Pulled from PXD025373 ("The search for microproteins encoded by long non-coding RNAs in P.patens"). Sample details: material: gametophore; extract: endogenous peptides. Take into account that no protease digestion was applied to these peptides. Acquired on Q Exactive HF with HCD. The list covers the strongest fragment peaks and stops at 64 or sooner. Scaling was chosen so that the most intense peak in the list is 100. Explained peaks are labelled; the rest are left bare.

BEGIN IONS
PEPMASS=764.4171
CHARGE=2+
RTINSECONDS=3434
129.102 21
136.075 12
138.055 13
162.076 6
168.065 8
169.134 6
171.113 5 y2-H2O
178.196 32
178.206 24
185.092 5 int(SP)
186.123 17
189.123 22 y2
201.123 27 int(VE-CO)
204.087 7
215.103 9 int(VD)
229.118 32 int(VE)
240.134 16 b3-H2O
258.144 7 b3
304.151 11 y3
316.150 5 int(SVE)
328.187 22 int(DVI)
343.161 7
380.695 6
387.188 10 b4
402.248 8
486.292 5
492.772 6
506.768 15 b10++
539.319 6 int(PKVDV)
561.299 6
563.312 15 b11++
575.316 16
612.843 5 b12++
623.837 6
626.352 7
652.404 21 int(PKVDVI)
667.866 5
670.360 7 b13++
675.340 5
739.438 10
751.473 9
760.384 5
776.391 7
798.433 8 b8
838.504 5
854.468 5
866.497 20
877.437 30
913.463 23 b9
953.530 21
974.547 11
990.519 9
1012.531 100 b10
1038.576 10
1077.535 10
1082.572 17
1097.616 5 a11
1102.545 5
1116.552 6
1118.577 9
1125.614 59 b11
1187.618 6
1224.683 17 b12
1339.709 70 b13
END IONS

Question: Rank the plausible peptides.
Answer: ASVESPKVDVIVDLG
Match confidence: 99%

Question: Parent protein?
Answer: Uncharacterized protein (LOC112294774, A9SDP8), residues 8 to 22.

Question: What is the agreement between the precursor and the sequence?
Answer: The error is +0.3 ppm, given a calculated m/z of 764.4169.

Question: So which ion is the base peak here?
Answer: m/z 1012.531 is assigned as b10, that is, the first 10 residues (ASVESPKVDV), charge 1+.

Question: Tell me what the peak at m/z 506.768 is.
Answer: That peak, m/z 506.768, is b10++: the first 10 residues (ASVESPKVDV), charge 2+.